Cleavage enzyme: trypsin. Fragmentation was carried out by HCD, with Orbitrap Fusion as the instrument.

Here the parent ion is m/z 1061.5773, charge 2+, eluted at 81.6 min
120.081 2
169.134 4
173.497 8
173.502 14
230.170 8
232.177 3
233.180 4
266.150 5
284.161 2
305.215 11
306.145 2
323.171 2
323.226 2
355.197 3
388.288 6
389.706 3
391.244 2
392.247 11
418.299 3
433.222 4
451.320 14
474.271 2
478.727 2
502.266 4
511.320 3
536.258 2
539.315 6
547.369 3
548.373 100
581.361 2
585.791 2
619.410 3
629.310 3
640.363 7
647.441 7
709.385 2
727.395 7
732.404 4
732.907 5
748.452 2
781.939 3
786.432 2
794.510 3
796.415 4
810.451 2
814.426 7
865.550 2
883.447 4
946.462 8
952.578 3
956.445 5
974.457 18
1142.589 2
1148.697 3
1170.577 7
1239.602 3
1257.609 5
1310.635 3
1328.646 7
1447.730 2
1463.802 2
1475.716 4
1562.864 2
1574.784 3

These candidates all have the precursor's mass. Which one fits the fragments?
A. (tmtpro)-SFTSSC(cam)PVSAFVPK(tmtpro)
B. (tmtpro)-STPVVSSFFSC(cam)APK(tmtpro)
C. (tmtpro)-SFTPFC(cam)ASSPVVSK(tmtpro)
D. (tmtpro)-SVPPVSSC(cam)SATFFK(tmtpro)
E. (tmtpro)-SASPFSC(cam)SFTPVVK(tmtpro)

A.

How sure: near certain
What each peak is:
ion	m/z
immonium F	120.08
internal PVS-H2O	266.15
internal PVS	284.16
intact tag	305.22
internal SAF	306.15
internal PVSA	355.20
b1	392.25
y1	451.32
internal PVSAF	502.27
a2	511.32
b2	539.32
y2	548.37
b3	640.36
y3	647.44
b4-H2O	709.39
b4	727.40
a5	786.43
y4	794.51
b5-H2O	796.42
b5	814.43
y5	865.55
a6	946.46
y6	952.58
b6-H2O	956.45
b6	974.46
a8	1142.59
y8	1148.70
b8	1170.58
b9-H2O	1239.60
b9	1257.61
b10-H2O	1310.64
b10	1328.65
a11	1447.73
b11	1475.72
b12	1574.78